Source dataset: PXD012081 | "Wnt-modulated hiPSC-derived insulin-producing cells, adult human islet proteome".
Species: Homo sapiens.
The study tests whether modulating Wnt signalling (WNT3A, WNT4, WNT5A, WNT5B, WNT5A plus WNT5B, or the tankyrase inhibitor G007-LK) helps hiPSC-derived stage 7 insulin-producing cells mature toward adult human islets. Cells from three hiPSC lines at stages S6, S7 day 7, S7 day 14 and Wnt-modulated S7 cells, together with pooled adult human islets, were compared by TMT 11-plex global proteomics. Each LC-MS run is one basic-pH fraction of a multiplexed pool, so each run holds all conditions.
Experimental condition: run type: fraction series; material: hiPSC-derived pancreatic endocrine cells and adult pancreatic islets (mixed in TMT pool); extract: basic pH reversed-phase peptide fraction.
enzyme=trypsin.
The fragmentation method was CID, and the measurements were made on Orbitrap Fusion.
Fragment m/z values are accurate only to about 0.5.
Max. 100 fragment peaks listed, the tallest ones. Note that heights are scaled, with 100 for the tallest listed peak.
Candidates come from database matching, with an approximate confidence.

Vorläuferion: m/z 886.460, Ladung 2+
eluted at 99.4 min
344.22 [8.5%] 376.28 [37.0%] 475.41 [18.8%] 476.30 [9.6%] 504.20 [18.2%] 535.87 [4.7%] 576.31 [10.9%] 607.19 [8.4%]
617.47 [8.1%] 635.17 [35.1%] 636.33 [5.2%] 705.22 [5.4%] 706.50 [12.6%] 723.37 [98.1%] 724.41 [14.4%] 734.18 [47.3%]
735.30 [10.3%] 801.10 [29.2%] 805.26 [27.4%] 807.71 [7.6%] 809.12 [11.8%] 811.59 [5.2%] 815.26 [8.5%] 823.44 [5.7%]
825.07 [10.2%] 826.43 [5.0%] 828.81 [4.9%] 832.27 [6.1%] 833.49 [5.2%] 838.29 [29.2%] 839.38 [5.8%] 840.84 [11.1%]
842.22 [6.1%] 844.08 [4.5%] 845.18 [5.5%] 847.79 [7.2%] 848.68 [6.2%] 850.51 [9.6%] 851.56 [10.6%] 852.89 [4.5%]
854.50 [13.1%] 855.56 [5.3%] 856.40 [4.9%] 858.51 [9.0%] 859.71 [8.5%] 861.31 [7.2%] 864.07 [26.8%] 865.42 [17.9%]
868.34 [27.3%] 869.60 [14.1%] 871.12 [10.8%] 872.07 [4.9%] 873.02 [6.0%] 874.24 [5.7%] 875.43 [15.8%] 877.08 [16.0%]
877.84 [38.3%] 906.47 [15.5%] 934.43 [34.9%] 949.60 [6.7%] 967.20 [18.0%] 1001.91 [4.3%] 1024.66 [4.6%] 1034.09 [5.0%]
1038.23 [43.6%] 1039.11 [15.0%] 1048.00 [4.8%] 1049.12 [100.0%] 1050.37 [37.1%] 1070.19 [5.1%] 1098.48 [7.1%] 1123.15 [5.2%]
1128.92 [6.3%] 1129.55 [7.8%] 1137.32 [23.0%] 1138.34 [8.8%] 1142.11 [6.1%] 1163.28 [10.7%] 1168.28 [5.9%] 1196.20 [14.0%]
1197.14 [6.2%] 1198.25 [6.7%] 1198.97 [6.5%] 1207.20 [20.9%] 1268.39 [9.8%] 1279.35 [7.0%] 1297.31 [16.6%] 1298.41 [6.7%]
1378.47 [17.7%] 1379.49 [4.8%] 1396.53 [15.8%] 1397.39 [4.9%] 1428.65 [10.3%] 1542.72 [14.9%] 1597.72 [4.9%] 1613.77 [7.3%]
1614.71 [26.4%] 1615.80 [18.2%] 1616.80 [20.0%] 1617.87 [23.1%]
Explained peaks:
* 376.28 = y1 +K[+229.1629]
* 576.31 = y3 +TV
* 723.37 = y4 +F
* 838.29 = y5 +D
* 967.20 = y6 +E
* 1038.23 = y7 +A
* 1137.32 = y8 +V
* 1268.39 = y9 +M
* 1428.65 = y10 +C[+57.0215]
* 344.22 = b1 +[+229.1629]-N
* 504.20 = b2 +C[+57.0215]
* 635.17 = b3 +M
* 734.18 = b4 +V
* 805.26 = b5 +A
* 934.43 = b6 +E
* 1049.12 = b7 +D
* 1297.31 = b9 +FT
* 1396.53 = b10 +V
* 1279.35 = b9-H2O
* 1378.47 = b10-H2O
* 607.19 = a3
* 475.41 = y2 or y6-H2O++
* 636.33 = b3 isotope
* 724.41 = y4 isotope
* 735.30 = b4 isotope
* 839.38 = y5 isotope
* 1039.11 = y7 isotope
* 1138.34 = y8 isotope
* 1298.41 = b9 isotope
* 1397.39 = b10 isotope
Leading candidate: [+229.1629]-NC[+57.0215]MVAEDFTVK[+229.1629] - firm, 99%
Mods: a TMT 6/10/11-plex tag on the N-terminus, carbamidomethylation on C2 and a TMT 6/10/11-plex tag on K11; Elemental formula: C71[13C]8H128N16[15N]2O23S2; Calculated monoisotopic mass: 1770.9050 Da; Matched intensity: 49%; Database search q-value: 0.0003; Protein's organism: Homo sapiens; Order not fixed by the main ion series: none